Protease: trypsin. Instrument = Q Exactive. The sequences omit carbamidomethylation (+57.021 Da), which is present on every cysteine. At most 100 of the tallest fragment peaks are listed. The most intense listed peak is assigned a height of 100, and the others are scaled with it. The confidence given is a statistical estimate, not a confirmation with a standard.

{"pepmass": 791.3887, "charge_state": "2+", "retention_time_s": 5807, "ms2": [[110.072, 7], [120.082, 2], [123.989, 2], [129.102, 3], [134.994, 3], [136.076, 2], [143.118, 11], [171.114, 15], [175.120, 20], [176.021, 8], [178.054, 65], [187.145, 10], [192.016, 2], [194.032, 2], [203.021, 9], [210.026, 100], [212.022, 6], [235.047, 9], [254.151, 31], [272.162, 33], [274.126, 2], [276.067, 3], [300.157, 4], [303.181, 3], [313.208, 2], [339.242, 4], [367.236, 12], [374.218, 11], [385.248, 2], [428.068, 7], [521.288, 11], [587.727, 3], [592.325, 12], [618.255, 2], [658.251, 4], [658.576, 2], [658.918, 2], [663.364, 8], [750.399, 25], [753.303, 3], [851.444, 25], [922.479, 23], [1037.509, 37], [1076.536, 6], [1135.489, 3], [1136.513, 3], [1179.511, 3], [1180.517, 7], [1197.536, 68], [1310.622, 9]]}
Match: GLTICDATSAAFAQR (very high)
Formula: C66H108N20O23S | Error: +0.7 ppm | Explained intensity: 57%
Peak assignments:
120.082	Imm-F
143.118	a2
171.114	b2
175.120	y1
254.151	b3-H2O
272.162	b3
274.126	IC internal
276.067	CD internal
303.181	y2
367.236	b4-H2O
374.218	y3
385.248	b4
521.288	y4
592.325	y5
663.364	y6
750.399	y7
851.444	y8
922.479	y9
1037.509	y10
1180.517	y11-NH3
1197.536	y11
1310.622	y12